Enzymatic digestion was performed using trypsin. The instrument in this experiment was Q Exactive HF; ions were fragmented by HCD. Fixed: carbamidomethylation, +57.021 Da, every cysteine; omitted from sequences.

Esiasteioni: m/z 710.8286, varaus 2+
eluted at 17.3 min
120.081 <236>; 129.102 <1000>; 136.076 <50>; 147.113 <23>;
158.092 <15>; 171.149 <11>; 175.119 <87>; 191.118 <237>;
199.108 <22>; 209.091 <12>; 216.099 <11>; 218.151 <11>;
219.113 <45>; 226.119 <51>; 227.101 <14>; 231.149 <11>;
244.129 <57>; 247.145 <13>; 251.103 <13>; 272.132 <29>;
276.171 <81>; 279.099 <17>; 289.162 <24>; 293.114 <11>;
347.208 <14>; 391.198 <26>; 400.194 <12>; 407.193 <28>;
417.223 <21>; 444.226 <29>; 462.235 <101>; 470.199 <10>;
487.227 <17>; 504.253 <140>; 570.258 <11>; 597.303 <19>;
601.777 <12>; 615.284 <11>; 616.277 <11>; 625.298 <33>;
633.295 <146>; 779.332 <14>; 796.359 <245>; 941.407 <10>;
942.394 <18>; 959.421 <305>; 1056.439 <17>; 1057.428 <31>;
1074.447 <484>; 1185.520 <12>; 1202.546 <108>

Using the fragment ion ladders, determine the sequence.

Precursor (2+) at m/z 710.8286: neutral mass 1419.643 Da.

The y series is read from the C-terminus and starts from water plus a proton (19.018):
y1 175.119: +156.101 = R
y2 289.162: +114.043 = N
y3 417.223: +128.061 = Q
y4 504.253: +87.030 = S
y5 633.295: +129.042 = E
y6 796.359: +163.064 = Y
y7 959.421: +163.062 = Y
y8 1074.447: +115.026 = D
y9 1202.546: +128.099 = K
From the last y ion to the intact peptide (MH+): 218.10 = a gap that could be A + F

b series, reading in from the N-terminus, initial value a proton (1.007):
b2 219.113: +218.106 = a gap that could be A + F
b3 347.208: +128.095 = K
b4 462.235: +115.027 = D
b5 625.298: +163.063 = Y

These steps get as far as <218.106>KDYYESQNR, leaving the gaps open.

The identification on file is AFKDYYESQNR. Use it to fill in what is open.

The gap of 218.106 is AF, calculated 218.106.
Calculated mass 1419.642 Da; observed 1419.643 Da.

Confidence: 0.99
Matched peaks: 1074.45 (y8), 959.42 (y7), 796.36 (y6), 191.12 (a2), 120.08 (immonium F), 633.30 (y5), 504.25 (y4), 1202.55 (y9), 462.24 (b4), 175.12 (y1), 276.17 (internal FK), 244.13 (internal KD), 136.08 (immonium Y), 219.11 (b2), 625.30 (b5), 1057.43 (y8-NH3), 272.13 (y2-NH3), 444.23 (b4-H2O), 407.19 (internal KDY), 391.20 (internal FKD), 289.16 (y2), 417.22 (y3), 597.30 (a5), 942.39 (y7-NH3), 279.10 (internal DY), 1056.44 (y8-H2O), 487.23 (y4-NH3), 158.09 (y1-NH3), 779.33 (y6-NH3), 347.21 (b3), 251.10 (internal DY-CO), 601.78 (y9^2), 1185.52 (y9-NH3), 400.19 (y3-NH3), 293.11 (internal YE), 216.10 (internal SQ), 570.26 (internal KDYY), 615.28 (y5-H2O), 941.41 (y7-H2O)